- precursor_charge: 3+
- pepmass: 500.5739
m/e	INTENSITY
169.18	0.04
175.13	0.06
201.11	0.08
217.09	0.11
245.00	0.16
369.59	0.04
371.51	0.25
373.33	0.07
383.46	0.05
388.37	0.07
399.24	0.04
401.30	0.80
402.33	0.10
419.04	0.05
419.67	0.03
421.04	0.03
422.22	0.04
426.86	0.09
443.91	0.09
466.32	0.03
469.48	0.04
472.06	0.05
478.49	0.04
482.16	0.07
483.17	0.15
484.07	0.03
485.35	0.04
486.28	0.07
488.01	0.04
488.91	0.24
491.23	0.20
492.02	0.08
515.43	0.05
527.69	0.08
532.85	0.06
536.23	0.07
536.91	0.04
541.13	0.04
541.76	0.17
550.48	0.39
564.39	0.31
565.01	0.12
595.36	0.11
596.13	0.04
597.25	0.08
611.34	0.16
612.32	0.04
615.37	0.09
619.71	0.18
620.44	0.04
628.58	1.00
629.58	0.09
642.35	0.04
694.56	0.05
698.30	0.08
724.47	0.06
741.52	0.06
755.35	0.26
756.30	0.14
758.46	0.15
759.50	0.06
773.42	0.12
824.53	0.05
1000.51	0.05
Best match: DEQIRENDVPER
Chance of being right: 0.99
Modifications: none | Calculated mass: 1498.7012 Da | Bonds covered: 8 of 11 | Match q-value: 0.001 | Source protein: Transcription elongation factor spt6 (OsJ_19048, B9FKX6) | Protein's organism: Oryza sativa | Stretches of unproven order: D1-E2, E6-N7, P10-E11
Explained peaks: y1 at 175.13; a2 at 217.09; b2 at 245.00; b3 at 373.33; y3 at 401.30; y3 iso1 at 402.33; b4 at 486.28; b9^2 at 550.48; y9^2 at 564.39; y5-18 at 597.25; y5 at 615.37; y10^2 at 628.58; b5 at 642.35; b8 at 1000.51

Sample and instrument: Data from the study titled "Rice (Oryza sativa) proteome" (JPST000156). Origin (species): Oryza sativa. Experimental condition: material: undifferentiated cultured cells; extract: tryptic digest. Cleaved with trypsin. For these measurements the instrument was LTQ Orbitrap. Fragment tolerance: 0.5 m/z.